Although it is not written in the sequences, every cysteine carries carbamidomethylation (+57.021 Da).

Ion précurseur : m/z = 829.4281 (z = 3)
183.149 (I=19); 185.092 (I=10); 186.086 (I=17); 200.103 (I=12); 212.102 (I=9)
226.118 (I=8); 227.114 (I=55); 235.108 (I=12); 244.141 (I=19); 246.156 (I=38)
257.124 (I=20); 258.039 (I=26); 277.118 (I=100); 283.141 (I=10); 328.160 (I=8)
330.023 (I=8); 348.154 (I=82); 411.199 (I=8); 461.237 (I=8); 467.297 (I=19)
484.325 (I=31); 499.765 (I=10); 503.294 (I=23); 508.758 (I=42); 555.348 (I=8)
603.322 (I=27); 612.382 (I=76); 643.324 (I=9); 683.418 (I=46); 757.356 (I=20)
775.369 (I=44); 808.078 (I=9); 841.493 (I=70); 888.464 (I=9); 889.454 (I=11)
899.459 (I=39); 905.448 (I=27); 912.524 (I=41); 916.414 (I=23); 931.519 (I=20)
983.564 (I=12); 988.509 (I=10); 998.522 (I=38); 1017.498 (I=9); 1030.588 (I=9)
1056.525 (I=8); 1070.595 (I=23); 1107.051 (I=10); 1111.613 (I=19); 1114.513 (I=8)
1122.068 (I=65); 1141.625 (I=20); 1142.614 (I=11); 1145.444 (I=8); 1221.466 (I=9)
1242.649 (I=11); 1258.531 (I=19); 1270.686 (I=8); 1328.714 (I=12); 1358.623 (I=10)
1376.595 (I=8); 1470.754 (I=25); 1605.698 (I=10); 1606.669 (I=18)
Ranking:
  SRPLTQSEVIMIDEINEREAR [90%]
Calculated monoisotopic mass: 2485.2595 Da
Precursor error: +1.2 ppm
Explained intensity: 31%
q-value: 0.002
Protein: Uncharacterized protein (LMXM_04_0050, E9AJY9)
Protein positions: 375-395
Observed mass: 2485.262 Da
Cleavage: one end was not made by the enzyme
Order taken from the database: S1-R2, P3-E8, I12-D13, E14-R18, A20-R21
Assigned peaks:
  227.11 b2-NH3
  244.14 b2
  246.16 y2
  499.77 b9++
  508.76 y8++
  643.32 y5-NH3
  757.36 y6-NH3
  899.46 b8
  905.45 b16-NH3++
  998.52 b9
  1056.53 b18++
  1111.61 b10
  1114.51 y9-NH3
  1122.07 y19++
  1242.65 b11
  1358.62 y11-NH3
  1470.75 b13

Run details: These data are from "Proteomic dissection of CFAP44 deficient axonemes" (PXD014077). This sample is of Leishmania mexicana MHOM/GT/2001/U1103 origin. Promastigotes extracted with 1% octylglucoside, then 1M NaCl; flagellar skeletons purified by sucrose gradient centrifugation; FASP tryptic digestion; LC-MS/MS on Q Exactive; label-free quantitation (SINQ). Recorded for this sample: strain: MHOM/GT/2001/U1103 Cas9 T7; material: flagellar skeletons (axonemes) of promastigotes; genotype: parental (Cas9 T7); extract: detergent- and salt-insoluble flagellar skeleton fraction. The digest was prepared with trypsin. Fragmentation by HCD; spectra measured on Q Exactive.